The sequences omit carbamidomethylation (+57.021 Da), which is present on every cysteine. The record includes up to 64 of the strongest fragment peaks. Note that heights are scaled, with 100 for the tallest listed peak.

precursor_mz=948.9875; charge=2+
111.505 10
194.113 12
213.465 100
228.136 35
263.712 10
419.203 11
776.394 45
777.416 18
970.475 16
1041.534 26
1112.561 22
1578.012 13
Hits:
  LNVNGSSLAAGHPFAATGGR [fairly confident, 90%]
PTMs: none; Molecular formula: C81H129N27O26; Precursor mass error: +0.1 ppm; Bonds covered: 5 of 19; Observed mass: 1895.960 Da
Peaks accounted for: 228.136 (b2), 776.394 (y8), 970.475 (y10), 1041.534 (y11), 1112.561 (y12)

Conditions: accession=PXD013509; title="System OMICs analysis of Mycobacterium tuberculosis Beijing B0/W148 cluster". The specimen is from Mycobacterium tuberculosis. Experimental condition: material: cells; medium: Middlebrook 7H9 with OADC; extract: whole-cell lysate, in-gel trypsin digest. Enzymatic digestion was performed using trypsin. The measurements were made on Q Exactive.